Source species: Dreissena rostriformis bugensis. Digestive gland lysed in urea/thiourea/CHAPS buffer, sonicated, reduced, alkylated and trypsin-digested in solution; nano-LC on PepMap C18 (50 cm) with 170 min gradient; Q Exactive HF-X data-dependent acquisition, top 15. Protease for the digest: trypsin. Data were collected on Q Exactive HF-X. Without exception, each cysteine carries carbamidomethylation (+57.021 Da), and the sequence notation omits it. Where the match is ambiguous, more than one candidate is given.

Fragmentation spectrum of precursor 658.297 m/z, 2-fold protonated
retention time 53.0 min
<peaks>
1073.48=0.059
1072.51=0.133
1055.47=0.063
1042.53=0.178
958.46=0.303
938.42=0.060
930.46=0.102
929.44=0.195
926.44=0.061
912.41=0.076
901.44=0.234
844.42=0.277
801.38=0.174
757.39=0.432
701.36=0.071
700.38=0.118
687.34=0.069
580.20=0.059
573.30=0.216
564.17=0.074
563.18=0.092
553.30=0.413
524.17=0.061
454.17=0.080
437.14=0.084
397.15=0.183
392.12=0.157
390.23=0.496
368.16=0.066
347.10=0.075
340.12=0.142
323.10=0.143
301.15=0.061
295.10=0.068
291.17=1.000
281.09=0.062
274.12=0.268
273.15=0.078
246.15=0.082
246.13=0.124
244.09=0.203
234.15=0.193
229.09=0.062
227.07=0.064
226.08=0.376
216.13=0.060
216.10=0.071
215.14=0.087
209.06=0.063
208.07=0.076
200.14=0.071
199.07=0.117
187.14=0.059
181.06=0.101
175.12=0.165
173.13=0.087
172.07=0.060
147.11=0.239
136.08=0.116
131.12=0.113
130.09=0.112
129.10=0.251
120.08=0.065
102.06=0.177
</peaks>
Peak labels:
147.11,y1
234.15,y2
291.17,y3
390.23,y4
553.30,y5
757.39,y7
844.42,y8
901.44,y9
958.46,y10
1072.51,y11
244.09,b2
129.10,y1-18
130.09,y1-17
216.13,y2-18
273.15,y3-18
226.08,b2-18
227.07,b2-17
340.12,b3-18
397.15,b4-18
454.17,b5-18
102.06,a1
216.10,a2
172.07,internal-NG
229.09,internal-NN
368.16,internal-GFY
120.08,imm. F
136.08,imm. Y
Best hit: ENNGGSGFYVGSK
Confidence: 0.99
Alternative assignments: none
Explained intensity: 61%
Residues whose order the peaks leave open: E1-N2, G7-F8